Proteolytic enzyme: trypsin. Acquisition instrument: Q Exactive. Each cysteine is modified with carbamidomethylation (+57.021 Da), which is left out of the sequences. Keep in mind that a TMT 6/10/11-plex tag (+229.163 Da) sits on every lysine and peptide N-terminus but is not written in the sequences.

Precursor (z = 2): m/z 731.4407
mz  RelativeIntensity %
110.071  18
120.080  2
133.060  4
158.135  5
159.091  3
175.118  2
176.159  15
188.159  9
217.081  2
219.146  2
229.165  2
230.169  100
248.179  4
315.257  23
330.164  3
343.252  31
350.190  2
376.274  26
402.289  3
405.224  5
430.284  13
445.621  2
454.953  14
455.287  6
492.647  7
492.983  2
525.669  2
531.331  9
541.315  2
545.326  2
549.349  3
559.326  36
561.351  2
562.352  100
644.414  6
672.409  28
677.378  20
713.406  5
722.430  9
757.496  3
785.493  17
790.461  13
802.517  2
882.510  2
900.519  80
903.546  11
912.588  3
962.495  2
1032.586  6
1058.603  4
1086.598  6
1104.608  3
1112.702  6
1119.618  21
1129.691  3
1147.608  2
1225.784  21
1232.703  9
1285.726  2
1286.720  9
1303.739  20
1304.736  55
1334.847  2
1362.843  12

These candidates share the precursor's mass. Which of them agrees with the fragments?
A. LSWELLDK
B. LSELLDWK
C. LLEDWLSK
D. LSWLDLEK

B

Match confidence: 0.99
Peaks accounted for: 159.091: W immonium; 217.081: internal SE; 230.169: whole tag; 315.257: a1+; 330.164: internal SEL; 343.252: b1+; 376.274: y1+; 402.289: a2+; 430.284: b2+; 531.331: a3+; 541.315: b3-H2O+; 545.326: y2-NH3+; 559.326: b3+; 562.352: y2+; 644.414: a4+; 672.409: b4+; 677.378: y3+; 722.430: p-H2O++; 757.496: a5+; 785.493: b5+; 790.461: y4+; 882.510: b6-H2O+; 900.519: b6+; 903.546: y5+; 1032.586: y6+; 1058.603: a7+; 1086.598: b7+; 1119.618: y7+